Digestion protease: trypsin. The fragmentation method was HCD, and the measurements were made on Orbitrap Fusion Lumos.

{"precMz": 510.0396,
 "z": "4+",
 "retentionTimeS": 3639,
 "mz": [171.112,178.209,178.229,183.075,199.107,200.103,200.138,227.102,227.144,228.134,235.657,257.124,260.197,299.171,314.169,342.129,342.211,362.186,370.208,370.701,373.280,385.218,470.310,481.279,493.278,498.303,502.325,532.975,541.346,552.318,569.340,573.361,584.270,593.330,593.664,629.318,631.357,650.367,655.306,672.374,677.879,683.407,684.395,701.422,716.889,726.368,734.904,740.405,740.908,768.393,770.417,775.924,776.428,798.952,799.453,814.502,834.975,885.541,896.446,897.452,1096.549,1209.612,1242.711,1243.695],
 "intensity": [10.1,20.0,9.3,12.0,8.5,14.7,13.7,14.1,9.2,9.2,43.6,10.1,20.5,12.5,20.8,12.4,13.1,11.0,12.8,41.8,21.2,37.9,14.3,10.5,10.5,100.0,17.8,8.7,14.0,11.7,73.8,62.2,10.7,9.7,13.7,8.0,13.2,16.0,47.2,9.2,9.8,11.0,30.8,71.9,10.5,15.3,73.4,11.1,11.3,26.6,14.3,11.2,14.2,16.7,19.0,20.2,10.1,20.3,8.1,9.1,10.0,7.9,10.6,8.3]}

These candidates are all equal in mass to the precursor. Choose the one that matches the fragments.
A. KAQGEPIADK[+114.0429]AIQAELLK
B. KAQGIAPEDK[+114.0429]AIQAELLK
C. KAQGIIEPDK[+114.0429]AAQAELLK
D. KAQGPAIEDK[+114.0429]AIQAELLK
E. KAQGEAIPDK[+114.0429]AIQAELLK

B.

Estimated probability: 99%
Annotation:
ion	m/z
b(5)	498.303
b(6)	569.340
y(12)^2	734.904
y(6)	701.422
y(5)	573.361
PEDK[+114.0429]A internal	655.306
b(4)	385.218
y(6)-NH3	684.395
PEDK[+114.0429]AI internal	768.393
y(3)	373.280
AEL internal	314.169
y(2)	260.197
y(8)	885.541
y(7)	814.502
y(4)	502.325
AQ internal	200.103
y(13)^2	770.417
a(5)	470.310
PE internal	227.102
a(6)	541.346
b(2)	200.138
y(6)-H2O^2	342.211
AQGI internal	370.208
QGI internal	299.171
PED internal	342.129
b(6)-NH3	552.318
y(6)-H2O	683.407
PEDK[+114.0429] internal	584.270
y(10)	1242.711
b(5)-NH3	481.279
AQG internal	257.124
GI internal	171.112
PE-CO internal	199.107